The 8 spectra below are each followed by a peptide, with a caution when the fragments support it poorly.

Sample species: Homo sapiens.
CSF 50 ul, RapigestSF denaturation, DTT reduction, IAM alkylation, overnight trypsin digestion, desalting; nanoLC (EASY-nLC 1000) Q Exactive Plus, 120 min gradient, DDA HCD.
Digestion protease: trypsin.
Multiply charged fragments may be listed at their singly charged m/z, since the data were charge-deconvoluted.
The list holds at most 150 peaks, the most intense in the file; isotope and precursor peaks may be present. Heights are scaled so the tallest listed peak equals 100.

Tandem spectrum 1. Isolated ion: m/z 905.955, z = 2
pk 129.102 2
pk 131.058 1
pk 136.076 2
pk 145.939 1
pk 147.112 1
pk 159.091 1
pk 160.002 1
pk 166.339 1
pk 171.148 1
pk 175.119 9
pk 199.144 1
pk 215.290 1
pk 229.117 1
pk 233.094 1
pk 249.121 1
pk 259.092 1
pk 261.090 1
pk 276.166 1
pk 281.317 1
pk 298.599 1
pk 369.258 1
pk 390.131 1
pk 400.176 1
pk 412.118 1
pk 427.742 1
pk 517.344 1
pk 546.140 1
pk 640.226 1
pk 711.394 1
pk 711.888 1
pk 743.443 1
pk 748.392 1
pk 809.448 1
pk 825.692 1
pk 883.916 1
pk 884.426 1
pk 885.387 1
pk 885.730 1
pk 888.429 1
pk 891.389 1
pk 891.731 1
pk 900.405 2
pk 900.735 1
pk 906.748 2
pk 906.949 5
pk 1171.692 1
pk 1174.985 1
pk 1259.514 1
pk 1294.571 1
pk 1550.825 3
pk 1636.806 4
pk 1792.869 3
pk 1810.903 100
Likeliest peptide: MEEVEAMLLPETLKR with a sodium ion in place of a proton (+21.982 Da) (unlocalised) (about even)
Identified fragments: 175.119 (y1), 233.094 (a2), 261.090 (b2), 390.131 (b3), 517.344 (y4), 640.226 (b5), 711.394 (y12 2+), 743.443 (y6), 1171.692 (y10), 1294.571 (b11), 1550.825 (y13), 1636.806 (b14), 1810.903 (parent)

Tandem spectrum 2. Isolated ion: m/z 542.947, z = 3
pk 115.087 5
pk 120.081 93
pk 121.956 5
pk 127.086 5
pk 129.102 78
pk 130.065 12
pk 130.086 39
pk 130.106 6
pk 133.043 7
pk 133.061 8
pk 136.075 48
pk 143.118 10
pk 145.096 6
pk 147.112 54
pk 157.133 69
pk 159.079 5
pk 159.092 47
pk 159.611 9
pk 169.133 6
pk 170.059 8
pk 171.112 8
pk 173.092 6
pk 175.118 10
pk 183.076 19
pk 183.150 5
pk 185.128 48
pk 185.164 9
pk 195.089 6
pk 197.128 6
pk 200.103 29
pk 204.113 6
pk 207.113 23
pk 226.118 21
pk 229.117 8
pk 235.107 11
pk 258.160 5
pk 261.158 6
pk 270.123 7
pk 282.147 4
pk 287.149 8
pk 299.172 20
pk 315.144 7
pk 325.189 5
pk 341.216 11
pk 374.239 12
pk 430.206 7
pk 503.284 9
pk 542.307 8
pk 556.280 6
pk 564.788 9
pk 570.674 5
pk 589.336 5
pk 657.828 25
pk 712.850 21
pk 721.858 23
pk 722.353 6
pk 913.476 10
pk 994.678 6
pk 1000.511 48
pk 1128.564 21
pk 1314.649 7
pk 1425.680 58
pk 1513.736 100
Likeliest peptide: IAQWQSFQLEGGLK, carrying a sodium ion in place of a proton (+21.982 Da) at an undetermined site (highly likely)
Source protein: Alpha-2-macroglobulin (A2M, P01023) | Protein positions: 175-188
Identified fragments: 120.081 (imm(F)), 129.102 (y1-H2O), 130.086 (y1-NH3), 130.106 (y1-H2O isotope), 143.118 (internal GL-CO), 147.112 (y1), 157.133 (a2), 159.092 (imm(W)), 171.112 (internal GL), 185.128 (b2), 200.103 (internal AQ), 207.113 (internal SF-CO), 235.107 (internal SF), 287.149 (internal QW-CO), 315.144 (internal QW), 374.239 (y4), 556.280 (y10-NH3 2+), 564.788 (y10 2+), 657.828 (y11 2+), 712.850 (y12-H2O 2+), 721.858 (y12 2+), 913.476 (y8), 1000.511 (y9), 1128.564 (y10), 1314.649 (y11), 1425.680 (y12-NH3), 1513.736 (y13)

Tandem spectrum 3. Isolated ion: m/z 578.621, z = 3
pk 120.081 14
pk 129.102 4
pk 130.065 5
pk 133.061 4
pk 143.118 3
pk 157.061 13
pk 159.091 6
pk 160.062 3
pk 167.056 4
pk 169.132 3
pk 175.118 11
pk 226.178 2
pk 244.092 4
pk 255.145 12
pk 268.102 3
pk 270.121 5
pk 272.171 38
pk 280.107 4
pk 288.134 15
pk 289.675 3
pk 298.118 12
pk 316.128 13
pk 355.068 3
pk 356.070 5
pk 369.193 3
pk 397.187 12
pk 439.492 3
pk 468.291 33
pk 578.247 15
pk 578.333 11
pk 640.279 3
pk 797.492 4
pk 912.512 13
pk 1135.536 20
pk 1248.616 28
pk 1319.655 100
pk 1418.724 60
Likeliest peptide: EWVAIESDSVQPVPR plus a sodium ion in place of a proton (+21.982 Da), site not determined (highly likely)
Source protein: Beta-Ala-His dipeptidase (CNDP1, Q96KN2) | Protein positions: 55-69
Identified fragments: 159.091 (imm(W)), 175.118 (y1), 255.145 (y2-NH3), 272.171 (y2), 288.134 (a2), 298.118 (b2-H2O), 316.128 (b2), 397.187 (b3-H2O), 468.291 (y4), 1135.536 (y10), 1248.616 (y11), 1319.655 (y12), 1418.724 (y13)

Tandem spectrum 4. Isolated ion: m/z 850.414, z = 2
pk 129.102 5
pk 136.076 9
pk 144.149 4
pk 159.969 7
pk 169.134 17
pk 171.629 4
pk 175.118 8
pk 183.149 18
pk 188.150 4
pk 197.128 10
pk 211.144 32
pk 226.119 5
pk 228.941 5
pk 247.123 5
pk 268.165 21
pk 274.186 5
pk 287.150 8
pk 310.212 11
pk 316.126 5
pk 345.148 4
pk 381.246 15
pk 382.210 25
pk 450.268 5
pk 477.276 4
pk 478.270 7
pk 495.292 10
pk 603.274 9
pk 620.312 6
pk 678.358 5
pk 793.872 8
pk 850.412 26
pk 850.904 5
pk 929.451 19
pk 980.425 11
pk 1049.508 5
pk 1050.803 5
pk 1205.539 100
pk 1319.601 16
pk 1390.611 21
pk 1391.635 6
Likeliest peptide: LPVANPQAC[Carbamidomethyl]ENW[Dioxidation]LR (highly likely)
Mods: carbamidomethylation on C9 and dioxidation on W12 | Calculated mass: 1698.8148 Da | Share of listed intensity explained: 74% | Source protein: Complement C1r subcomponent (C1R, P00736) | Protein positions: 612-625
Identified fragments: 169.134 (internal PV-CO), 175.118 (y1), 183.149 (a2), 197.128 (internal PV), 211.144 (b2), 226.119 (internal PQ), 268.165 (internal PVA), 310.212 (b3), 381.246 (b4), 382.210 (internal PVAN), 477.276 (b5-H2O), 478.270 (b5-NH3), 495.292 (b5), 603.274 (y9 2+), 620.312 (y4), 793.872 (y13 2+), 850.412 (parent 2+), 980.425 (y7), 1205.539 (y9), 1390.611 (y11)

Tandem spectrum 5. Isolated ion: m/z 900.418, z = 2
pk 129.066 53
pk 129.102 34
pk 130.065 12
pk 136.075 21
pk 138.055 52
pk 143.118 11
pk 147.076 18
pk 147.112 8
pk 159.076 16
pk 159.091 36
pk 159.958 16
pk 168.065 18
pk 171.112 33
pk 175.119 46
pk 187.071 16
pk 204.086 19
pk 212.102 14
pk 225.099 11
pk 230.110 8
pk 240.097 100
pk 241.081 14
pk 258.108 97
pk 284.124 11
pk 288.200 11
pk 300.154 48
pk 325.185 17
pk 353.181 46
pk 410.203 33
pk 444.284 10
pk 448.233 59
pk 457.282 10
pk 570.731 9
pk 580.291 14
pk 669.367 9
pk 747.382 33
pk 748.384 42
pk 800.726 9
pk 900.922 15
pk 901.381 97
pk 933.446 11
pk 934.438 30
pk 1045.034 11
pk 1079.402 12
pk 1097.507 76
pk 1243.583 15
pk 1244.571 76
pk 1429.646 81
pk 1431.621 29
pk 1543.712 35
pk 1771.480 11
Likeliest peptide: EQLGEFYE[Carbamidomethyl]ALDC[Carbamidomethyl]LR (more likely than not)
Identified fragments: 136.075 (imm(Y)), 143.118 (internal LG-CO), 159.076 (internal GE-CO), 171.112 (internal LG), 175.119 (y1), 187.071 (internal GE), 230.110 (a2), 240.097 (b2-H2O), 241.081 (b2-NH3), 258.108 (b2), 288.200 (y2), 300.154 (internal LGE), 353.181 (b3-H2O), 410.203 (b4-H2O), 448.233 (y3), 747.382 (y6), 933.446 (y7), 1243.583 (y9), 1429.646 (y11)

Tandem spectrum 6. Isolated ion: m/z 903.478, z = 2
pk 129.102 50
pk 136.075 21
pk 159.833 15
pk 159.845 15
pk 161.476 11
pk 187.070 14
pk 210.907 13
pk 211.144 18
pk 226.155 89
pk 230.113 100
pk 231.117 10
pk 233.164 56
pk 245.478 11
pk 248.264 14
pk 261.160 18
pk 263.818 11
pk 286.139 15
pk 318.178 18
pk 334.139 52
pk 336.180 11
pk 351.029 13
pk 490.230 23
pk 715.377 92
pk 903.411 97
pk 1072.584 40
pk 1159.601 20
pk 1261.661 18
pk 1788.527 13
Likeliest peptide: LFGEVTSPLFPKPYPN (highly likely)
Mods: none | Calculated mass: 1804.9400 Da | Share of listed intensity explained: 65% | Source protein: Complement C1r subcomponent (C1R, P00736) | Protein positions: 25-40 | Peptide ends: one end was not made by the enzyme
Identified fragments: 136.075 (imm(Y)), 187.070 (internal GE), 211.144 (internal PL), 226.155 (internal PK), 230.113 (y2), 231.117 (y2 isotope), 233.164 (a2), 261.160 (b2), 286.139 (internal GEV), 318.178 (b3), 334.139 (internal FGE), 490.230 (y4), 715.377 (y6), 1072.584 (y9)

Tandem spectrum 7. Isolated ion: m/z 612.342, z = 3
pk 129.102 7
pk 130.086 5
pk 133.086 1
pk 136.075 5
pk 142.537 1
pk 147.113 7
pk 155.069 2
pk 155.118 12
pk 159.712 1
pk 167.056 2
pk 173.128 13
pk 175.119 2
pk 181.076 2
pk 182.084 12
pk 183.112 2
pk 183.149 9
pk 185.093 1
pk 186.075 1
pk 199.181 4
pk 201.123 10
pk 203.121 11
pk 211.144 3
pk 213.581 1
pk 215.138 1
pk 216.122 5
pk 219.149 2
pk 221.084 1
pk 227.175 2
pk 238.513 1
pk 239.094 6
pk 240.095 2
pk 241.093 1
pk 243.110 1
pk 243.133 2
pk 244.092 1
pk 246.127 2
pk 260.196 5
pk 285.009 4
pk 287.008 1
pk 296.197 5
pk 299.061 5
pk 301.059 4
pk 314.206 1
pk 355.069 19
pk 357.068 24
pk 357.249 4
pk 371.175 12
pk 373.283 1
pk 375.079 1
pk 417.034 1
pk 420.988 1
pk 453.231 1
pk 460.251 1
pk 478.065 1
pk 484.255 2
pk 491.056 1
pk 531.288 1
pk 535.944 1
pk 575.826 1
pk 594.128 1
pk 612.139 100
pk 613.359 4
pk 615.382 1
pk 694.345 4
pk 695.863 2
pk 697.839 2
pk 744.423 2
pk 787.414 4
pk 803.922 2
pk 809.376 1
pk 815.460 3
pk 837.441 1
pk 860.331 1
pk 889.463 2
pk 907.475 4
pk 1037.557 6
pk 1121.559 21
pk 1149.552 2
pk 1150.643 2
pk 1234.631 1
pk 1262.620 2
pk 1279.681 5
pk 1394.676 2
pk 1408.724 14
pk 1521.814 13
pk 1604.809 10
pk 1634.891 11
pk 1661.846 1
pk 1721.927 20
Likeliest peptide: not identified

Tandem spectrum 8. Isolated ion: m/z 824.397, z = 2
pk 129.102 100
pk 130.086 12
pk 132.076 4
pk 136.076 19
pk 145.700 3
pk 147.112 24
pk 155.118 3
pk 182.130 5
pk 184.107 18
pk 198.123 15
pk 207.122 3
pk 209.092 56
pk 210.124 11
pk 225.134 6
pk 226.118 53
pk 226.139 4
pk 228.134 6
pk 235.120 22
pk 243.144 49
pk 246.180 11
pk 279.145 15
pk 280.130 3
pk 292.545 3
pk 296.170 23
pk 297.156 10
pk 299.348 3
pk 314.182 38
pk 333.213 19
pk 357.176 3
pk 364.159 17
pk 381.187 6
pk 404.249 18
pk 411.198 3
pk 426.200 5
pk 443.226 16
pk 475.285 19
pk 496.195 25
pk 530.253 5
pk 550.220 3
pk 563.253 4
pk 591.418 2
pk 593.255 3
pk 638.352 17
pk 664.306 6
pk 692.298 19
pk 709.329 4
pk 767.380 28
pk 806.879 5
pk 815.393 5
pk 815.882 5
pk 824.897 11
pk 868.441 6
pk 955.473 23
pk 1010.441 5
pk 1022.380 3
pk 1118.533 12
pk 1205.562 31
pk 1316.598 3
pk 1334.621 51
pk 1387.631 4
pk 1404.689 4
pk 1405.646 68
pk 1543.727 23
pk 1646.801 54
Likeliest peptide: NKAN[Deamidated]SYTTEYAASVK (highly likely)
Mods: deamidation on N4 | Calculated mass: 1646.7788 Da | Share of listed intensity explained: 49% | Source protein: Immunoglobulin heavy variable 3-72 (IGHV3-72, A0A0B4J1Y9) | Protein positions: 72-86
Identified fragments: 129.102 (y1-H2O), 130.086 (y1-NH3), 136.076 (imm(Y)), 147.112 (y1), 225.134 (b2-H2O), 226.118 (b2-NH3), 243.144 (b2), 246.180 (y2), 296.170 (b3-H2O), 297.156 (b3-NH3), 314.182 (b3), 333.213 (y3), 404.249 (y4), 411.198 (b4-H2O), 475.285 (y5), 638.352 (y6), 815.393 (parent-H2O 2+), 815.882 (parent-NH3 2+), 868.441 (y8), 1010.441 (b9), 1316.598 (y12-H2O), 1387.631 (y13-H2O), 1405.646 (y13)